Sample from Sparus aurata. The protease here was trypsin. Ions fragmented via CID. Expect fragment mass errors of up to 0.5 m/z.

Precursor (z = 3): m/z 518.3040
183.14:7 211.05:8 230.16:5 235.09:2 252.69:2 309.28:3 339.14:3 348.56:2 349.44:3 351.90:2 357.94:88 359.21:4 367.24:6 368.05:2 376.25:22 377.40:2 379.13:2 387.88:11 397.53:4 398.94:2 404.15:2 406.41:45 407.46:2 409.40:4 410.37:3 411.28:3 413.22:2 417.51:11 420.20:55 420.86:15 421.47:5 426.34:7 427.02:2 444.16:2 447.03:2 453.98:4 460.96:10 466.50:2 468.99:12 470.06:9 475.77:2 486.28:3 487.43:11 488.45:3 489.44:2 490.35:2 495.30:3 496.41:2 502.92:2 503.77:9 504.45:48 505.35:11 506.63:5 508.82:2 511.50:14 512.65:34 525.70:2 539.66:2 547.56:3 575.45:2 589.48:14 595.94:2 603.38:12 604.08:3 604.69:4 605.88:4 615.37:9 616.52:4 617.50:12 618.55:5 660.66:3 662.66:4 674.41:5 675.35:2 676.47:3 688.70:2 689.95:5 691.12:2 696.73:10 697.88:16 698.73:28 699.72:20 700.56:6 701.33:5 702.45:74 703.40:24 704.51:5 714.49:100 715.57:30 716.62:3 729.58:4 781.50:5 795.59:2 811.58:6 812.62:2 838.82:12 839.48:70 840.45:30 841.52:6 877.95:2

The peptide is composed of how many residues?
Peptide length = 9 residues.

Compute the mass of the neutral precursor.
First m/z − 1.00728, then × 3: 1551.890 Da.

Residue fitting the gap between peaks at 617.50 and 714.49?
The match is proline (P): gap 96.99, residue mass 97.05.

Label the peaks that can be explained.
y4^2+ (357.94); y1 (376.25); y1 iso1 (377.40); b5^2+ (420.20); y5^2+ (426.34); b6^2+ (468.99); y2-17 (487.43); y2-17 iso1 (488.45); y2 (504.45); y2 iso1 (505.35); prec-18^3+ (512.65); b8^2+ (589.48); b3 (603.38); y3 (617.50); y3 iso1 (618.55); b4 (702.45); b4 iso1 (703.40); y4 (714.49); y4 iso1 (715.57); b5 (839.48); b5 iso1 (840.45)

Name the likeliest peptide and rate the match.
(+229.16)-C(+57.02)VNVHPLQK(+229.16) [confident]

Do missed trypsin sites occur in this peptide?
The peptide contains none.